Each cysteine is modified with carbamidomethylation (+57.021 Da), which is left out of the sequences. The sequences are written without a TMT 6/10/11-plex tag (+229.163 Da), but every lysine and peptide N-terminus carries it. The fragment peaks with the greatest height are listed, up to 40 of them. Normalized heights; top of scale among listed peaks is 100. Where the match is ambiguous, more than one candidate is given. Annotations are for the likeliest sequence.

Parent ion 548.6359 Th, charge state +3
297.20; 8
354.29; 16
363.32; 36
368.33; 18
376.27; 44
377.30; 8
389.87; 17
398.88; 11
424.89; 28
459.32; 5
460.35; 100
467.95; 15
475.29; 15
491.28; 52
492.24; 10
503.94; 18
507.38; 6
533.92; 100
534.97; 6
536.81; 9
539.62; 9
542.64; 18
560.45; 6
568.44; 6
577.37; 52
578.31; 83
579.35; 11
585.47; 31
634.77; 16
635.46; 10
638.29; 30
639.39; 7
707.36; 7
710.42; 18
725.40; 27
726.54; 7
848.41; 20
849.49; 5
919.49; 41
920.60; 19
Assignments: 460.35 = b6++ | 533.92 = b7++ | 578.31 = y3 | 491.28 = y2 | 577.37 = b8++ | 376.27 = y1 | 919.49 = b6 | 363.32 = y4++ | 638.29 = b3 | 424.89 = b5++ | 725.40 = y4 | 848.41 = b5 | 920.60 = b6 isotope | 368.33 = b4++ | 503.94 = y7++ | 542.64 = parent-H2O+++ | 389.87 = y5-H2O++ | 634.77 = b9++ | 398.88 = y5++ | 579.35 = y3 isotope | 492.24 = y2 isotope | 377.30 = y1 isotope | 726.54 = y4 isotope | 639.39 = b3 isotope | 568.44 = b8-H2O++ | 507.38 = b2 | 849.49 = b5 isotope
Best candidate: NYMPLAFSDK - near certain
Mods: only the fixed ones
Molecular formula: C70[13C]8H120N14[15N]2O20S
Mass error: +3.9 ppm
Intensity explained: 84%
Bond coverage: 8 of 9
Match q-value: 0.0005
Taxon: Homo sapiens
Order taken from the database: N1-Y2

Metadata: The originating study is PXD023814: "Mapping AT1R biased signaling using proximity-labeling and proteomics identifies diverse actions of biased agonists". Sample species: Homo sapiens. Sample conditions: material: cells (streptavidin-enriched proximity-labeled proteins); genotype: doxycycline-inducible AT1R-APEX overexpression; extract: biotin-streptavidin enrichment; method: TMT multiplexed labeling, Orbitrap. Enzyme used for proteolysis: trypsin. The fragments were produced by CID. Fragments were measured at unit resolution, so match them within 0.5 m/z.